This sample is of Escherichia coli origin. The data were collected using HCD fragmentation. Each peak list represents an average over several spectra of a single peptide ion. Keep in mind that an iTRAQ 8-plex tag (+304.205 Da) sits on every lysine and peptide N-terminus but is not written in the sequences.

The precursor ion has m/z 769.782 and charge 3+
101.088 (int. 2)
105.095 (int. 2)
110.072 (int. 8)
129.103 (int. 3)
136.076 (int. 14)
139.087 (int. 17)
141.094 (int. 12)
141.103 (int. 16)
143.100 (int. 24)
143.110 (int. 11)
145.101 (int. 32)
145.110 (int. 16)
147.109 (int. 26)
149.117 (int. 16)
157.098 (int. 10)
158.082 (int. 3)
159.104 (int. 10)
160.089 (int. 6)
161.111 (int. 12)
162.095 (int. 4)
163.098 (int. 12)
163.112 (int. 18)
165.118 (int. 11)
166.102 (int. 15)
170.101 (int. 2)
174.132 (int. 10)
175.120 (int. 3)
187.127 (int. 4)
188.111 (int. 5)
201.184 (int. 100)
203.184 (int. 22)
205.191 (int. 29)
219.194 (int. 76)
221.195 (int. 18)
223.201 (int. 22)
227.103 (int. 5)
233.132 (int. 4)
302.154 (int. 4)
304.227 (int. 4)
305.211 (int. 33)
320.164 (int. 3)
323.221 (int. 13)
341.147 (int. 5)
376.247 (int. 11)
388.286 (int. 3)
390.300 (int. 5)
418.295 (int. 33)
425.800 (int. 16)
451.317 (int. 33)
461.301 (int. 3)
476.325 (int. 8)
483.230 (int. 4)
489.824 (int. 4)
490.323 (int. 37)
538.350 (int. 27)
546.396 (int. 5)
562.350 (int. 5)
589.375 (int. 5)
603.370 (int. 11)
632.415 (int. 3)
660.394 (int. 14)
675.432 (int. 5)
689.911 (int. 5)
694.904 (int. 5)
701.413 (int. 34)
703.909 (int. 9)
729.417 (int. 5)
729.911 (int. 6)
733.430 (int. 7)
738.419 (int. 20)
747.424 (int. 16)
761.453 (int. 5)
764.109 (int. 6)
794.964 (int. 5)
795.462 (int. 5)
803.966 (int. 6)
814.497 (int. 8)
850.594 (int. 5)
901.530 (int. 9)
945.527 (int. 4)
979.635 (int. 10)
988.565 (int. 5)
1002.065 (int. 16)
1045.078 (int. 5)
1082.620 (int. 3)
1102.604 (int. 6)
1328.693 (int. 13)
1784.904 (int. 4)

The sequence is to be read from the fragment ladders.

The precursor, m/z 769.782 with charge state 3+, has neutral mass 2306.324 Da.

y series, C-terminal end first, starting from the mass of water plus a proton (19.018):
y1 451.317: +432.299 = K(+304.21)
y2 538.350: +87.033 = S
y3 701.413: +163.063 = Y
y4 814.497: +113.084 = L/I
y5 901.530: +87.033 = S
y6 988.565: +87.035 = S
y7 1102.604: +114.039 = N
y9 1328.693: +226.089 = possibly E + P
Remainder from the last y ion to MH+: 978.64 = a gap that this step does not resolve

Reading from the N-terminal end, the b series starts at a proton (1.007):
b1 418.295: +417.288 = L/I with the terminal +304.21
b2 850.594: +432.299 = K(+304.21)
b3 979.635: +129.041 = E

Together the steps give LKE[226.089 Da]NSSLYSK, with each open stretch written as its mass. Any L could be I.

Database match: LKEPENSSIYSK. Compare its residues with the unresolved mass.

Gap 226.089 -> PE (226.095)
Peptide mass: 2306.325 Da (calculated).

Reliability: 99%
Peak labels: 451.317 [y1+], 538.350 [y2+], 701.413 [y3+], 814.497 [y4+], 901.530 [y5+], 988.565 [y6+], 1102.604 [y7+], 1328.693 [y9+], 945.527 [y11++], 418.295 [b1+], 850.594 [b2+], 425.800 [b2++], 979.635 [b3+], 490.323 [b3++], 603.370 [b5++], 660.394 [b6++], 703.909 [b7++], 747.424 [b8++], 803.966 [b9++], 694.904 [b7-H2O++], 738.419 [b8-H2O++], 794.964 [b9-H2O++], 390.300 [a1+], 764.109 [parent-NH3+++], 341.147 [int(PEN)], 136.076 [imm(Y)], 305.211 [tag ion], 795.462 [b9-H2O++ 13C]